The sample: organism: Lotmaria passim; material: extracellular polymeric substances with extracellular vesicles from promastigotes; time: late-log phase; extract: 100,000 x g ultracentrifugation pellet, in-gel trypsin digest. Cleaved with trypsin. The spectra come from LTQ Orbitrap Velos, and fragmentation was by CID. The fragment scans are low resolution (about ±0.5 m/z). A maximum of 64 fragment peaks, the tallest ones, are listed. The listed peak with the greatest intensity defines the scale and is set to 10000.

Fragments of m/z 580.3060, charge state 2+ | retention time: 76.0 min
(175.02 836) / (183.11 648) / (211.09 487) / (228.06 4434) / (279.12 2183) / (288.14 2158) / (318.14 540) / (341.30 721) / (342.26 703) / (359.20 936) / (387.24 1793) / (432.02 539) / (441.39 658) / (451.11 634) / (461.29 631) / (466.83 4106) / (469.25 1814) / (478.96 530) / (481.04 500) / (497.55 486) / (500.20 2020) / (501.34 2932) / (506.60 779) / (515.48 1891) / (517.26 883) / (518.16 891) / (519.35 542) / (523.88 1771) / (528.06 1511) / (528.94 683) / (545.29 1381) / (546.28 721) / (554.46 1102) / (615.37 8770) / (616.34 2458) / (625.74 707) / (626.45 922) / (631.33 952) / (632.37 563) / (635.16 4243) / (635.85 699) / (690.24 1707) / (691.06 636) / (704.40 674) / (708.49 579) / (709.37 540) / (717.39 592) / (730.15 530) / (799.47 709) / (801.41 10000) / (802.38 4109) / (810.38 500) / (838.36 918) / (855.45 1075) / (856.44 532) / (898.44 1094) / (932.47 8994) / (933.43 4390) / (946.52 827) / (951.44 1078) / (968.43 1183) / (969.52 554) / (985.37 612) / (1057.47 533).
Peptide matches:
1) LNMWNNVIR (confidence 99%)
PTMs: none; Molecular formula: C51H82N16O13S; Calculated monoisotopic mass: 1158.5968 Da; Error: +0.6 ppm; Bond coverage: 8 of 8; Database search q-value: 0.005; Observed mass: 1158.597 Da; Residues the ladder does not order: none
Ions assigned:
(175.02 836) y(1) / (183.11 648) none / (211.09 487) b(2)-17 / (228.06 4434) b(2) / (279.12 2183) none / (288.14 2158) y(2) / (318.14 540) none / (341.30 721) none / (342.26 703) none / (359.20 936) b(3) / (387.24 1793) y(3) / (432.02 539) none / (441.39 658) none / (451.11 634) none / (461.29 631) none / (466.83 4106) y(7)^2 / (469.25 1814) none / (478.96 530) none / (481.04 500) none / (497.55 486) none / (500.20 2020) none / (501.34 2932) y(4) / (506.60 779) none / (515.48 1891) none / (517.26 883) a(4) / (518.16 891) none / (519.35 542) none / (523.88 1771) y(8)^2 / (528.06 1511) none / (528.94 683) none / (545.29 1381) b(4) / (546.28 721) none / (554.46 1102) none / (615.37 8770) y(5) / (616.34 2458) y(5)+i / (625.74 707) none / (626.45 922) none / (631.33 952) a(5) / (632.37 563) none / (635.16 4243) none / (635.85 699) none / (690.24 1707) none / (691.06 636) none / (704.40 674) none / (708.49 579) none / (709.37 540) none / (717.39 592) none / (730.15 530) none / (799.47 709) none / (801.41 10000) y(6) / (802.38 4109) y(6)+i / (810.38 500) none / (838.36 918) none / (855.45 1075) b(7)-17 / (856.44 532) b(7)-17+i / (898.44 1094) none / (932.47 8994) y(7) / (933.43 4390) y(7)+i / (946.52 827) none / (951.44 1078) none / (968.43 1183) b(8)-17 / (969.52 554) b(8)-17+i / (985.37 612) b(8) / (1057.47 533) none.